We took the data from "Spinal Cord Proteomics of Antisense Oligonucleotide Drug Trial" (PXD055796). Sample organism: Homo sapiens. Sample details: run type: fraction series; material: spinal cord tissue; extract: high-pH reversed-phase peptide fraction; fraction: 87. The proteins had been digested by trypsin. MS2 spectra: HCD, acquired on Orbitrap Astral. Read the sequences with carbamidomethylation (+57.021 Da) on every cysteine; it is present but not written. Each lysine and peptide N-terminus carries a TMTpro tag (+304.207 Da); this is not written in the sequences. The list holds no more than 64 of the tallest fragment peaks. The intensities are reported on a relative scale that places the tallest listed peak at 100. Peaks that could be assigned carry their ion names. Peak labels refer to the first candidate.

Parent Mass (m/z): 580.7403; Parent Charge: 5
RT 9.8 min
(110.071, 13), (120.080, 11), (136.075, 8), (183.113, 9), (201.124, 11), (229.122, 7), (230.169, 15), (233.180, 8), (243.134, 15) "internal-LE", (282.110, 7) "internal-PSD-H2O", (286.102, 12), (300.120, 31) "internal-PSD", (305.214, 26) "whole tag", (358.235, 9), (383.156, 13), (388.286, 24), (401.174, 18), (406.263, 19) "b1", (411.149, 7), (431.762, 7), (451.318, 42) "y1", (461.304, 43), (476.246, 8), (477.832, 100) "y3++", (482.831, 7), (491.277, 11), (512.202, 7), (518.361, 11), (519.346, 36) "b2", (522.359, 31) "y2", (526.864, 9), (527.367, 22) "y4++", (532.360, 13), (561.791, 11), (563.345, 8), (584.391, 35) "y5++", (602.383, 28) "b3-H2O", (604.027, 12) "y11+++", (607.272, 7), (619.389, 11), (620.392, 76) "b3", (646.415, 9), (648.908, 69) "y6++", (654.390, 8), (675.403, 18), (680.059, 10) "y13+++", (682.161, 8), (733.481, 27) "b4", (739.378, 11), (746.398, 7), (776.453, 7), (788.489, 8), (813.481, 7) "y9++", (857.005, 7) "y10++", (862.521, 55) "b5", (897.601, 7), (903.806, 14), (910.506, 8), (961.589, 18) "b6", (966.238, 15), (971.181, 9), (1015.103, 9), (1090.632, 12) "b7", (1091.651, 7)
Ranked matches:
* TITLEVEPSDTIENVKAK (confident)
Modified residues: only the fixed ones | Theoretical neutral mass: 2898.6735 Da | Matched intensity: 60% | Bonds covered: 15 of 17 | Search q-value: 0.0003 | Order not fixed by the main ion series: D10-I12